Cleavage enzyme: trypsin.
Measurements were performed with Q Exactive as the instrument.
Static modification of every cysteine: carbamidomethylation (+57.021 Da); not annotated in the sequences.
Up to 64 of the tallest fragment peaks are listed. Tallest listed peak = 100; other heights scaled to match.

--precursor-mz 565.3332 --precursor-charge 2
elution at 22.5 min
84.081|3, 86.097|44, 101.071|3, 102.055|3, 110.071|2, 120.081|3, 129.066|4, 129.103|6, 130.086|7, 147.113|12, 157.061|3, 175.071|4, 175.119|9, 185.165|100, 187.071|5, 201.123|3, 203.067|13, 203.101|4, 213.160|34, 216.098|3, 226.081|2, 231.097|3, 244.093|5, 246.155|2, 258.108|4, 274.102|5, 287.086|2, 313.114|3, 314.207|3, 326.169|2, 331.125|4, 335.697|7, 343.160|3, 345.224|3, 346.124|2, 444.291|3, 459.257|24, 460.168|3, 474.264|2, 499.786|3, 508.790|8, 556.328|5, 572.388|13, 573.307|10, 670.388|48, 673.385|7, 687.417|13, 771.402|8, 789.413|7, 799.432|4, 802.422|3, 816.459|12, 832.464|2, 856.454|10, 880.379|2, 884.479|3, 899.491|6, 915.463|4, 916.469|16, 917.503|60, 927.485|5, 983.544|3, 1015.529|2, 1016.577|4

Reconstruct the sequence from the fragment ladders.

At charge 2+, a precursor m/z of 565.3332 gives a neutral mass of 1128.652 Da.

The y-ion series, read from the C-terminus, with a start of 19.018 (water plus a proton):
y1 147.113: +128.095 = K
y? 572.388: +425.275 = a gap that this step does not resolve
y? 687.417: +115.029 = D
y? 816.459: +129.042 = E
y? 917.503: +101.044 = T
y? 1016.577: +99.074 = V
Taking the last y ion from MH+ leaves 113.08 = L/I

Starting from a proton (1.007), the b series reads from the N-terminus:
b2 213.160: +212.153 = perhaps L/I + V (order unknown)
b3 314.207: +101.047 = T
b? 771.402: +457.195 = a gap that this step does not resolve
b? 884.479: +113.077 = L/I
b? 983.544: +99.065 = V
Last b ion to whole peptide (MH+, less water): 128.10 = K

From b 771.402, y 572.388 and the neutral mass: 213.12 = perhaps G + R, or N + V (order unknown)

From these steps alone: LVTED[213.12 Da]LVK. Read L as L or I.

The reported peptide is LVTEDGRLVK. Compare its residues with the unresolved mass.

213.12: GR, 213.123 by calculation
Calculated mass 1128.650 Da; observed 1128.652 Da.

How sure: secure, 99%
Peak identities:
mz,ion
147.113,y1
572.388,y5
687.417,y6
816.459,y7
917.503,y8
459.257,y8(2+)
1016.577,y9
508.790,y9(2+)
213.160,b2
314.207,b3
771.402,b7
884.479,b8
983.544,b9
129.103,y1-H2O
130.086,y1-NH3
670.388,y6-NH3
335.697,y6-NH3(2+)
799.432,y7-NH3
899.491,y8-H2O
499.786,y9-H2O(2+)
185.165,a2
556.328,precursor-H2O(2+)
201.123,int VT
203.101,int TE-CO
231.097,int TE
346.124,int TED
84.081,immonium K-NH3
86.097,immonium L/I
102.055,immonium E